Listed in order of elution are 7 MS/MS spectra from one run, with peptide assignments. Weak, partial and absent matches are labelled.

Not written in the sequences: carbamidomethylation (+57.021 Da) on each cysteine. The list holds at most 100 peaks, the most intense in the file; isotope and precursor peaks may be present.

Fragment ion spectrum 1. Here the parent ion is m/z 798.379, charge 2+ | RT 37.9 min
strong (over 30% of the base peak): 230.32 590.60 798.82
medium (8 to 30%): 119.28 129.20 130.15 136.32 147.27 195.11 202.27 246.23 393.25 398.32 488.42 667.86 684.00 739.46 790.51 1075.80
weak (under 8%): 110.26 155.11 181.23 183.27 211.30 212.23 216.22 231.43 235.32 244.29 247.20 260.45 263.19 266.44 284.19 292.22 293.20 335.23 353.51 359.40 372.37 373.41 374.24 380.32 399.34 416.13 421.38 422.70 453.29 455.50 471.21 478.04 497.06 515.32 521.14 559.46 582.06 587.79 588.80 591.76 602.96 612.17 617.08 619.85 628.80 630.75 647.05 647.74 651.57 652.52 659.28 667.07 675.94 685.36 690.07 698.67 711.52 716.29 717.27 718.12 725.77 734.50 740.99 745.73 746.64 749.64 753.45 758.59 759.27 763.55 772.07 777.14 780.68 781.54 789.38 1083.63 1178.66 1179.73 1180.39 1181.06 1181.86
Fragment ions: 110.26: imm. H; 129.20: y1-H2O; 136.32: imm. Y; 147.27: y1; 202.27: a2; 212.23: b2-H2O; 230.32: b2; 246.23: y2; 359.40: y3; 393.25: b3; 488.42: y4; 651.57: y5; 684.00: y11^2; 1075.80: y9
Likeliest peptide: TQYQGDN(+0.98)HYELVK
Chance of being right: 50%
Alternatives: TQYQGDNHYELVK with an M+1 precursor [20%]
Either deamidation, or the instrument picked a heavier isotope.

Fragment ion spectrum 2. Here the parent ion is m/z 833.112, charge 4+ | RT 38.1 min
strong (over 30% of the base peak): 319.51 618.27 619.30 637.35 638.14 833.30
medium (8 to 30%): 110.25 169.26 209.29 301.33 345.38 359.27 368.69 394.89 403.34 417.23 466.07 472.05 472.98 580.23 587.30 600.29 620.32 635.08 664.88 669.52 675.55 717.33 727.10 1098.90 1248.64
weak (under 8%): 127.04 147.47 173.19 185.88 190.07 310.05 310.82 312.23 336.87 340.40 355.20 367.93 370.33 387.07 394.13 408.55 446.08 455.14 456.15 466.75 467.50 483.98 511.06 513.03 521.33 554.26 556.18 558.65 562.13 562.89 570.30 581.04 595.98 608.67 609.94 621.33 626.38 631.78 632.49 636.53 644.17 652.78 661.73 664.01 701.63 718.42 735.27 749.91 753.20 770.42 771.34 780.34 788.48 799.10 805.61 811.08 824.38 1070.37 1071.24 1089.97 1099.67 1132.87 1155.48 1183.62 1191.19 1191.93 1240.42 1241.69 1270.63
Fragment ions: 209.29: b2; 319.51: b6^2 or y3; 359.27: y7^2; 394.89: y8^2; 417.23: b8^2 or y4-NH3; 466.07: b4; 521.33: y5; 580.23: b5; 581.04: b5 13C; 600.29: y6-H2O; 618.27: y6; 619.30: y6 13C; 637.35: b6; 717.33: y7; 718.42: y7 13C; 1098.90: y23^2
Likeliest peptide: HAEQNGPVDGQGDN(+0.98)PGSQAAEHGADTAVPSDGDK
Chance of being right: 40%
Alternatives: HAEQNGPVDGQGDNPGSQAAEHGADTAVPSDGDK with an M+1 precursor [25%]; HAEQNGPVDGQGDNPGSQ(+0.98)AAEHGADTAVPSDGDK [25%]
Protein: Heat shock 70 kDa protein 4 (Hspa4, Q61316); Species: Mus musculus

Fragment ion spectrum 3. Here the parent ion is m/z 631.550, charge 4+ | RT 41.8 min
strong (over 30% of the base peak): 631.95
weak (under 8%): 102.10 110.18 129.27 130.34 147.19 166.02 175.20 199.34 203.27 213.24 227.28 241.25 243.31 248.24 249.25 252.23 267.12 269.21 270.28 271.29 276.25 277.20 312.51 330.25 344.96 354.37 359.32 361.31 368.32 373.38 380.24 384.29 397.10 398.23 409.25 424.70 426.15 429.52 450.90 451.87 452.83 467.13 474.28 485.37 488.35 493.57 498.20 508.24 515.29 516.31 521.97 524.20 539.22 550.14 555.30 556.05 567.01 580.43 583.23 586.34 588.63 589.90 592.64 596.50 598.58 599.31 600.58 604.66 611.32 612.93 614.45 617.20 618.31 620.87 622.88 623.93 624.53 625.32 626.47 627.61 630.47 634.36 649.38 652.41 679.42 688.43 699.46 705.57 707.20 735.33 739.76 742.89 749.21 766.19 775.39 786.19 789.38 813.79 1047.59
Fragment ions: 110.18: imm. H; 147.19: y1; 199.34: a2; 227.28: b2; 276.25: y2; 361.31: b6^2; 373.38: y3; 488.35: y4; 617.20: y5; 618.31: y5 13C; 624.53: b5; 688.43: y6
Likeliest peptide: ILEHMPVSNQKPDTDEAEDPEK with an M+1 precursor
Chance of being right: 85%
Modified residues: none; Matched intensity: 9%; Bonds covered: 9 of 21

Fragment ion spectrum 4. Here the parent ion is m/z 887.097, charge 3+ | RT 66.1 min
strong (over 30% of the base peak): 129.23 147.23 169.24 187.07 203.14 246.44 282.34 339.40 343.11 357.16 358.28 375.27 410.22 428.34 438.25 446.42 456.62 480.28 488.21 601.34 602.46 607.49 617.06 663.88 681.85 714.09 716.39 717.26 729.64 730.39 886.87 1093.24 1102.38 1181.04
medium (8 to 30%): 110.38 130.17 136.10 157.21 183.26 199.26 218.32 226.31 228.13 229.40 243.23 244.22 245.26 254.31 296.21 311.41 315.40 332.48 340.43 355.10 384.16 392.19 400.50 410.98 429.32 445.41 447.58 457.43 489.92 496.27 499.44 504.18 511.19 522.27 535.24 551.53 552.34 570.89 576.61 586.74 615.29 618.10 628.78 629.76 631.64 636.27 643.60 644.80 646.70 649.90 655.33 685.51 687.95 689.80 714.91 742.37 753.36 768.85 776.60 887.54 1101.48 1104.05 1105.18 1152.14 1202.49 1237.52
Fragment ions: 136.10: imm. Y; 147.23: y1; 187.07: b2; 246.44: y2; 357.16: b4; 375.27: y3; 488.21: y4; 601.34: y5; 617.06: y10^2; 714.09: b13^2; 716.39: y6; 717.26: y6 13C; 1102.38: y18^2
Likeliest peptide: EGLGVNEVHYVDNQDCIDLIEVK with an M+1 precursor
Chance of being right: 60%
Alternatives: EGLGVNEVHYVDN(+0.98)QDCIDLIEVK [10%]; EGLGVN(+0.98)EVHYVDNQDCIDLIEVK [10%]; EGLGVNEVHYVDNQ(+0.98)DCIDLIEVK [5%]
Protein: Unconventional myosin-VI (Myo6, Q64331); Species: Mus musculus

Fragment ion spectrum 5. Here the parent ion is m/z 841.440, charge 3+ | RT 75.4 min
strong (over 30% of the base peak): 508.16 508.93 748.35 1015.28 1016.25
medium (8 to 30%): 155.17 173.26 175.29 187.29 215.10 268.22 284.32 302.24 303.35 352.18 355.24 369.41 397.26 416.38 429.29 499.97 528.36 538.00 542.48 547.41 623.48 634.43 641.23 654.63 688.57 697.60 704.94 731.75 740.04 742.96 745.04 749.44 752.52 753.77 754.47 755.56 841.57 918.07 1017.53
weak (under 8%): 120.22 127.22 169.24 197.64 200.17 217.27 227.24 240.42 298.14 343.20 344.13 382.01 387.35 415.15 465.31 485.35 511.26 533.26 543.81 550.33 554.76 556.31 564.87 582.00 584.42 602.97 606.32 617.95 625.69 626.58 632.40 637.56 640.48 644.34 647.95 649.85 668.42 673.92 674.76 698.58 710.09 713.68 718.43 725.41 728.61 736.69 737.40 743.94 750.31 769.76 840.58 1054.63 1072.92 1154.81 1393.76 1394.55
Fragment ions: 175.29: y1; 187.29: a2; 215.10: b2; 284.32: b3-H2O; 302.24: b3; 397.26: b4-H2O; 416.38: y3; 508.16: y9^2; 528.36: b5; 547.41: y4; 623.48: b6-H2O; 634.43: y5; 640.48: b12^2; 737.40: y13^2; 748.35: y6; 749.44: y6 13C; 754.47: b14^2; 1015.28: y9; 1154.81: y21^2
Likeliest peptide: VDSILLTHIGDDN(+0.98)LPGINSMLQR
Chance of being right: 50%
Alternatives: VDSILLTHIGDDNLPGINSMLQR with an M+1 precursor [30%]; VDSILLTHIGDDNLPGIN(+0.98)SMLQR [15%]

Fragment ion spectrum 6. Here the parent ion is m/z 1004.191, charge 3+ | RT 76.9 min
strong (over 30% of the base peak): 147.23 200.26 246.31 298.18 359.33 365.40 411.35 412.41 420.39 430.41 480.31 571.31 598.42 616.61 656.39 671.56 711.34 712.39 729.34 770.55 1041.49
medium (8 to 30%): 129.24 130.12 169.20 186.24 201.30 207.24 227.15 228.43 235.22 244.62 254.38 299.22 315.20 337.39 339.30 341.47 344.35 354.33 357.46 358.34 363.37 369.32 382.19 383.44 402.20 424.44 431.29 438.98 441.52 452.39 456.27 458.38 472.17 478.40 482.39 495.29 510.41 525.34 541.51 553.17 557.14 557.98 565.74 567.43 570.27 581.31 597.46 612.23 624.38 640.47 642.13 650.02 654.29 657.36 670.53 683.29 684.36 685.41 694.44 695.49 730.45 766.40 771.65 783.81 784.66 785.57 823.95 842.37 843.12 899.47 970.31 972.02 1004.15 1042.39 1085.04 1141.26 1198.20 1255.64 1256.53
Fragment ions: 129.24: y1-H2O; 147.23: y1; 207.24: a2; 235.22: b2; 246.31: y2; 359.33: y3; 363.37: b3; 402.20: b4-H2O; 420.39: b4; 430.41: y4; 598.42: b6-H2O; 616.61: b6; 656.39: y6; 657.36: y6 13C; 729.34: b7; 730.45: b7 13C; 770.55: y7; 771.65: y7 13C; 899.47: y8 or b9; 1041.49: y10; 1042.39: y10 13C; 1085.04: y22^2; 1141.26: y23^2; 1255.64: y12; 1256.53: y12 13C
Likeliest peptide: SFQGPVLIGSAQGGVNIEDVAAENPEAIVK with an M+1 precursor
Chance of being right: 65%
Alternatives: SFQGPVLIGSAQGGVN(+0.98)IEDVAAENPEAIVK [15%]; SFQGPVLIGSAQ(+0.98)GGVNIEDVAAENPEAIVK [5%]
Protein: Succinate--CoA ligase [ADP-forming] subunit beta, mitochondrial (Sucla2, Q9Z2I9); Species: Mus musculus

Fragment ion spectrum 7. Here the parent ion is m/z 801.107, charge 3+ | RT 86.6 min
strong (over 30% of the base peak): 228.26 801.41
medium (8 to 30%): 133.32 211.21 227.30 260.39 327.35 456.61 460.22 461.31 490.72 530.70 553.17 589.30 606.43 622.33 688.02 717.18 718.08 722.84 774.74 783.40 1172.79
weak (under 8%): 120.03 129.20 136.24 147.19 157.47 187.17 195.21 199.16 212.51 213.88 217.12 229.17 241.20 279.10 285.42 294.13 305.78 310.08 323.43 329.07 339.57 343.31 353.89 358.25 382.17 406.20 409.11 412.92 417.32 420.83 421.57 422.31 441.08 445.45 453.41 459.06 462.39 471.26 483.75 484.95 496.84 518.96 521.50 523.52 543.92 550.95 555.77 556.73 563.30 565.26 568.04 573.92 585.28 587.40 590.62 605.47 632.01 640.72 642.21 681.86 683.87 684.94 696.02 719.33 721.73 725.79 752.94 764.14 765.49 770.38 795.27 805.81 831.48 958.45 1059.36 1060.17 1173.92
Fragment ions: 136.24: imm. Y; 147.19: y1; 228.26: b2; 260.39: y2; 327.35: b3; 460.22: y4; 530.70: y9^2; 565.26: b11^2; 587.40: b5; 589.30: y5; 765.49: b7-H2O; 783.40: b7; 795.27: parent-H2O^3; 831.48: y7
Likeliest peptide: VQVYPPVGAMSVLTQLQ(+0.98)ESLLK
Chance of being right: 60%
Alternatives: VQVYPPVGAMSVLTQLQESLLK with an M+1 precursor [30%]
Either deamidation, or the instrument picked a heavier isotope.
Protein: S-arrestin (Sag, P20443); Species: Mus musculus

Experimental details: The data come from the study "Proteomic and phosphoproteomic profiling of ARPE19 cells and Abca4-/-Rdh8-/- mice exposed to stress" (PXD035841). The study's record names Homo sapiens and Mus musculus. Conditions of this sample: genotype: Abca4-/-Rdh8-/- double knockout; material: retina. The protease here was trypsin. The peptide ions were fragmented by HCD; the mass spectrometer was Orbitrap Fusion Lumos. Low-resolution MS/MS; allow 0.5 m/z on fragment masses.